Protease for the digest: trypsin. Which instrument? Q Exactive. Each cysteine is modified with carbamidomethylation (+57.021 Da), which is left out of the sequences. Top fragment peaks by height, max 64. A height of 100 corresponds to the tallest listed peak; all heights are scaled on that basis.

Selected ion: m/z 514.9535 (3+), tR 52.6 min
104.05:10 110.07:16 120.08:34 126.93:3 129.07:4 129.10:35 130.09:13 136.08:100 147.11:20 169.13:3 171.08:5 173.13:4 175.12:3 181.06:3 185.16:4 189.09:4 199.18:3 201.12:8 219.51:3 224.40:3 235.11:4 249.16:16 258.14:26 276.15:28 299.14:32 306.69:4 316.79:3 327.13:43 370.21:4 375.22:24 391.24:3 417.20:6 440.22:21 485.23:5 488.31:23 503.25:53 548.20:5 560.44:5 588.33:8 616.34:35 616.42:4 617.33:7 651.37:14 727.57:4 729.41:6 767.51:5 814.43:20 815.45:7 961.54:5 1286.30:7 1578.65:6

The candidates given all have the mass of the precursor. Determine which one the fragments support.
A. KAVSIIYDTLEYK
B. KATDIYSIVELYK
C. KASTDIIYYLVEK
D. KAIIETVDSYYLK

Result: C, KASTDIIYYLVEK. b and y ions matched in the spectrum: 1 for A, 2 for B, 9 for C and 1 for D.

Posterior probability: 0.99
Matched peaks:
129.10,y1-H2O
130.09,y1-NH3
136.08,Y immonium
147.11,y1
171.08,int(ST-H2O)
189.09,int(ST)
258.14,y2-H2O
276.15,y2
299.14,int(YY-CO)
327.13,int(YY)
370.21,b4-H2O
375.22,y3
417.20,int(STDI)
440.22,int(IYY)
485.23,b5-H2O
488.31,y4
503.25,b5
588.33,a6
616.34,b6
651.37,y5
729.41,b7
814.43,y6